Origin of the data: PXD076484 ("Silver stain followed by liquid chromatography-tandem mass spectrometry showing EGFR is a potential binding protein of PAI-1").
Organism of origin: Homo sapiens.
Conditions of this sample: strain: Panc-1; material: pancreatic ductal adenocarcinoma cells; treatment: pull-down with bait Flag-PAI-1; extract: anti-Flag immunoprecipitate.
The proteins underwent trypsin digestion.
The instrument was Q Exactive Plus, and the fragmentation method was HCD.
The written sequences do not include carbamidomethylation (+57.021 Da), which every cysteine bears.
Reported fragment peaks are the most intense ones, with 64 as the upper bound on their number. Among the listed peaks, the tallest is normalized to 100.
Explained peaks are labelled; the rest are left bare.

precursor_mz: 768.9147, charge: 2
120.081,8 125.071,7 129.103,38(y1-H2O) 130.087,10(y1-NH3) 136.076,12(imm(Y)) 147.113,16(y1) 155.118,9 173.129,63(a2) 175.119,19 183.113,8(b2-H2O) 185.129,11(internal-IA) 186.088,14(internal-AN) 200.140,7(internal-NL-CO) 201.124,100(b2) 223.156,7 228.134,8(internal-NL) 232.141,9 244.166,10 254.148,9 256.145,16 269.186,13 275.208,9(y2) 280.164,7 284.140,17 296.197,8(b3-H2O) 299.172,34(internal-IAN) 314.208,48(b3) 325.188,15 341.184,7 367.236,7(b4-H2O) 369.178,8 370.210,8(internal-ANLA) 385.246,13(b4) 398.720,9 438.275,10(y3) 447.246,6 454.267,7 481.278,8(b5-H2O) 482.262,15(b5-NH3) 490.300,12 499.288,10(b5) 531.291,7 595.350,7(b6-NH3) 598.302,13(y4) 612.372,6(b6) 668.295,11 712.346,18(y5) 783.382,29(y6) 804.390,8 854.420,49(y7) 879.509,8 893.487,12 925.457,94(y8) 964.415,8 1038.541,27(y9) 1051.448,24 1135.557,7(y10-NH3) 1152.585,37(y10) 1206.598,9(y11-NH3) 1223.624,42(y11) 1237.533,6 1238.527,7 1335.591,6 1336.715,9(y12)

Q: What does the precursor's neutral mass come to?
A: First m/z − 1.00728, then × 2: 1535.815 Da.

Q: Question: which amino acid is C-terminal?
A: That is lysine (K).

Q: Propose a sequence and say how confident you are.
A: SLIANLAAANCYKK - very strong, 99%

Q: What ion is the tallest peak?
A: The ion b2 gives the peak at m/z 201.124; it corresponds to the first 2 residues (SL), charge 1+.